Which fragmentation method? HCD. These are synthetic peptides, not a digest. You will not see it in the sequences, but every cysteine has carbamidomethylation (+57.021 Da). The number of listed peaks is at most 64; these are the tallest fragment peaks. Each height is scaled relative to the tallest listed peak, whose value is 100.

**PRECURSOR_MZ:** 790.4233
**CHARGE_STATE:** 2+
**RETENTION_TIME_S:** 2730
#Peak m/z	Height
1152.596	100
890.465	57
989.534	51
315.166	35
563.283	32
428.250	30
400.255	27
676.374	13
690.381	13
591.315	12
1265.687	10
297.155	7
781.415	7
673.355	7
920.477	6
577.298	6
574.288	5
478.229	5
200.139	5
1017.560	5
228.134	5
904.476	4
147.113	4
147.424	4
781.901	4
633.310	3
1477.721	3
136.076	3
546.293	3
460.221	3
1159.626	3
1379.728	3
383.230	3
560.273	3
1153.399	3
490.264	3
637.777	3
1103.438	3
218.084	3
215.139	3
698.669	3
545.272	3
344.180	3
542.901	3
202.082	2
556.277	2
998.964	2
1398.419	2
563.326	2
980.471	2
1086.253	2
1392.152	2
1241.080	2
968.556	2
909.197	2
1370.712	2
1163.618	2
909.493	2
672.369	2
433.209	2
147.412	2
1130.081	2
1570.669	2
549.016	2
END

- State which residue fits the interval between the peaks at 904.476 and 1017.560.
  That is a gap of 113.084, so it matches leucine or isoleucine (L/I) (residue mass 113.084).

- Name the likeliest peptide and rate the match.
  1) LSNIYVVDIPMSTK [99%]

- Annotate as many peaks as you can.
  136.076 -> imm. Y, 147.113 -> y1, 200.139 -> int(NI-CO), 202.082 -> int(SN), 228.134 -> int(NI), 297.155 -> b3-H2O, 315.166 -> b3, 400.255 -> a4, 428.250 -> b4, 478.229 -> int(SNIY), 490.264 -> int(NIYV), 545.272 -> y5-H2O, 563.283 -> y5, 574.288 -> b5-NH3, 591.315 -> b5, 672.369 -> b6-H2O, 673.355 -> b6-NH3, 676.374 -> y6, 690.381 -> b6, 781.415 -> p-H2O²⁺, 890.465 -> y8, 904.476 -> b8, 989.534 -> y9, 1017.560 -> b9, 1152.596 -> y10, 1265.687 -> y11, 1379.728 -> y12

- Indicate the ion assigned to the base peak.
  You are looking at y10 at m/z 1152.596, which corresponds to the last 10 residues (YVVDIPMSTK), charge 1+.

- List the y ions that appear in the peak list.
  y1, y5, y6, y8, y9, y10, y11 and y12.

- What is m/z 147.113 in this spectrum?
  For m/z 147.113, the assignment is y1: the last residue (K), charge 1+.

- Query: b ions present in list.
  b3, b4, b5, b6, b8 and b9.